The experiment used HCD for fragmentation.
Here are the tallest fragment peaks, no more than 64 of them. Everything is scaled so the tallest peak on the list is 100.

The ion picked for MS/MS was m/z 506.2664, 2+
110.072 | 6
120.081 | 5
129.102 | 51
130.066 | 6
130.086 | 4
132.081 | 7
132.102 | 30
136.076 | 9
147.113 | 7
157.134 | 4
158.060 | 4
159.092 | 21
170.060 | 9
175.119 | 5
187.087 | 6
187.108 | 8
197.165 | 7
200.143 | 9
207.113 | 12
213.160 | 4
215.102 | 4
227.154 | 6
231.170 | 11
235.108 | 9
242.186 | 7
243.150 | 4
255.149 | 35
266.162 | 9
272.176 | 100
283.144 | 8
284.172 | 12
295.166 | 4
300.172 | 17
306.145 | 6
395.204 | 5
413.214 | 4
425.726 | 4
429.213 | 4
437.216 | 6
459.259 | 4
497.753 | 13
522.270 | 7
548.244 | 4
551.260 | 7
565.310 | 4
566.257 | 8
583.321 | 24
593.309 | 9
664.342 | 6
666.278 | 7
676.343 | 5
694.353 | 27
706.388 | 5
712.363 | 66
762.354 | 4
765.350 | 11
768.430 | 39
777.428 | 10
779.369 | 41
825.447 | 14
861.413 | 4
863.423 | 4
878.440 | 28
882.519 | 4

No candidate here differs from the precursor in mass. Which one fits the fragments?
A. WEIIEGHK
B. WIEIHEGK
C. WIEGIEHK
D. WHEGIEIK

It's C: WIEGIEHK. Matching the b and y ions to the spectrum gives 5 for A, 6 for B, 8 for C and 2 for D.

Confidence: 0.99
Peak labels: 272.176: a2 | 712.363: y6 | 129.102: y1-H2O | 694.353: y6-H2O | 583.321: y5 | 159.092: imm W | 300.172: b2 | 825.447: y7 | 497.753: precursor-NH3(2+) | 284.172: y2 | 266.162: y2-H2O | 147.113: y1 | 110.072: imm H | 437.216: GIEH internal | 395.204: y3-H2O | 130.086: y1-NH3 | 413.214: y3 | 565.310: y5-H2O | 429.213: b3